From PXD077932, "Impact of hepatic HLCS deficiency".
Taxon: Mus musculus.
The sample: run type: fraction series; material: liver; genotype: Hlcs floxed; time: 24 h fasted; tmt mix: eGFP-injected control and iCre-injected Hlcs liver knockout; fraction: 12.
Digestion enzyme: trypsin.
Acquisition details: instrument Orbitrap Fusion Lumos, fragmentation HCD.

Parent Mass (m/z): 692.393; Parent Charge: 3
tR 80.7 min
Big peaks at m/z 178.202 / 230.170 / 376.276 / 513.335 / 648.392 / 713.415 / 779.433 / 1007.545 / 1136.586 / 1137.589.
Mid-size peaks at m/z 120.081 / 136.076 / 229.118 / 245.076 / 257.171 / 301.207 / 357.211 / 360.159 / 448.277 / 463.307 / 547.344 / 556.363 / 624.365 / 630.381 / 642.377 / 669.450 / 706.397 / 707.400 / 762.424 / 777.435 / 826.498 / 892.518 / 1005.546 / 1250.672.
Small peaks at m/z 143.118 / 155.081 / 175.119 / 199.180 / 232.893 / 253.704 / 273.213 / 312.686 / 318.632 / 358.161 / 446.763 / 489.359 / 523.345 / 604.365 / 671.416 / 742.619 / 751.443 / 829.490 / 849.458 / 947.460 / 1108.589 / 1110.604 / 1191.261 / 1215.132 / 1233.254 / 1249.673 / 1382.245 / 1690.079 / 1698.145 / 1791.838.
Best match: [TMT6plex]-AFVTMLDELLAEHK[TMT6plex]
Confidence: very high
PTMs: a TMT 6/10/11-plex tag on the N-terminus and a TMT 6/10/11-plex tag on K14
Formula: C89[13C]8H157N19[15N]2O26S
Cleavages seen: 13 of 13
Source protein: Cytochrome P450 (Cyp2d22, Q9JKY7)
Species: Mus musculus
Neutral mass: 2074.157 Da
Order not fixed by the main ion series: none
Peaks accounted for:
y1	376.276
y2	513.335
y2(2+)	257.171
y3	642.377
y4	713.415
y4(2+)	357.211
y5	826.498
b1	301.207
b2	448.277
b3	547.344
b4	648.392
b5	779.433
b6	892.518
b7	1007.545
b8	1136.586
b9	1249.673
y3-18	624.365
y3-18(2+)	312.686
b4-18	630.381
a1	273.213
a5	751.443
a8	1108.589
int(LD)	229.118
int(DE)	245.076
int(LDE)	358.161
int(MLD)	360.159
immonium F	120.081
whole tag	230.170
b8 iso1	1137.589